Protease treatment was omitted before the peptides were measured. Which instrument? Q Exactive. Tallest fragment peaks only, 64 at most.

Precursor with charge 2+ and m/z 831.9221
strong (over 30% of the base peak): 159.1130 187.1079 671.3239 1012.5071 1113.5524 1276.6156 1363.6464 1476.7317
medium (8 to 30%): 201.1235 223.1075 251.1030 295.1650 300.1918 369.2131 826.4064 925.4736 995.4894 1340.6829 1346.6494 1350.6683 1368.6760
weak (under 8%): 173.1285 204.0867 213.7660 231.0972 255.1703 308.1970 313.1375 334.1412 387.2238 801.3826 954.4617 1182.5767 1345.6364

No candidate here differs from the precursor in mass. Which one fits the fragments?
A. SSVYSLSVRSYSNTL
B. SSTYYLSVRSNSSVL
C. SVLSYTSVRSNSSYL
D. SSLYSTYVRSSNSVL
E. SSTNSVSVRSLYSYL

Choice C (SVLSYTSVRSNSSYL). Matches among the b and y ions: 0 for A, 1 for B, 12 for C, 1 for D and 2 for E.

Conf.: 99%
Annotated peaks: 187.1079: b2; 1363.6464: y12; 159.1130: a2; 1113.5524: y10; 1276.6156: y11; 1012.5071: y9; 1476.7317: y13; 201.1235: internal LS; 223.1075: internal SY-CO; 1368.6760: b13; 925.4736: y8; 826.4064: y7; 295.1650: y2; 300.1918: b3; 369.2131: b4-H2O; 251.1030: internal SY; 1340.6829: a13; 1350.6683: b13-H2O; 1345.6364: y12-H2O; 387.2238: b4; 173.1285: internal LS-CO